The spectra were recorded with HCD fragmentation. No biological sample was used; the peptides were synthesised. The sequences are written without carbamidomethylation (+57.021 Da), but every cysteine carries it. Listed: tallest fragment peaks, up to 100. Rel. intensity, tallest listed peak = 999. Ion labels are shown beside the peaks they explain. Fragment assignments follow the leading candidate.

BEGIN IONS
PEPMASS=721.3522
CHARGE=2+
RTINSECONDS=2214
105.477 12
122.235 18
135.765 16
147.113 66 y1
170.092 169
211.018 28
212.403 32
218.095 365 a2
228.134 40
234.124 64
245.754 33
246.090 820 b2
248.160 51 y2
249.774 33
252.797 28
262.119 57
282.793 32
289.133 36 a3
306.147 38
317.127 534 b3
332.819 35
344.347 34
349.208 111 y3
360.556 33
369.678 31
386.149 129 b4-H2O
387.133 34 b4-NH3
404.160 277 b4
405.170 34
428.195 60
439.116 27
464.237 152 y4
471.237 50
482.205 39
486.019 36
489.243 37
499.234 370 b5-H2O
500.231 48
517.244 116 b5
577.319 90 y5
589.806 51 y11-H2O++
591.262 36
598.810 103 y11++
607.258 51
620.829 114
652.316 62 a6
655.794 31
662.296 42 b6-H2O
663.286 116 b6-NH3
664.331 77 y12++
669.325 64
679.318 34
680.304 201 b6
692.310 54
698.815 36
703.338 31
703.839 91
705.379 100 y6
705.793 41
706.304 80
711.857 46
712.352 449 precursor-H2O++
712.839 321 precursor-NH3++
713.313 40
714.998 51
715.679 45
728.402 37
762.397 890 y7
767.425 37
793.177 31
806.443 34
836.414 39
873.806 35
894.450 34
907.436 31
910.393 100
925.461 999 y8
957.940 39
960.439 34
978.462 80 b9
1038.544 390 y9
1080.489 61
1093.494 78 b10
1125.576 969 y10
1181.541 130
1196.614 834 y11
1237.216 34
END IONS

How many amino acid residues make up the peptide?
It contains 13 residues.

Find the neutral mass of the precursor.
Using (m/z − 1.00728) × 2, the mass is 1440.690 Da.

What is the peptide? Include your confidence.
NMASLYGQLDTTK, probability 99%

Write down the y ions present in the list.
y1, y2, y3, y4, y5, y6, y7, y8, y9, y10, y11 and y12.

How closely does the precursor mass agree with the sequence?
The computed m/z is 721.3532; the error is therefore -1.4 ppm.

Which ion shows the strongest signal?
The peak at m/z 925.461 comes from y8, that is, the last 8 residues (YGQLDTTK), charge 1+.

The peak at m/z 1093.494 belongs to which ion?
The ion b10 gives the peak at m/z 1093.494; it corresponds to the first 10 residues (NMASLYGQLD), charge 1+.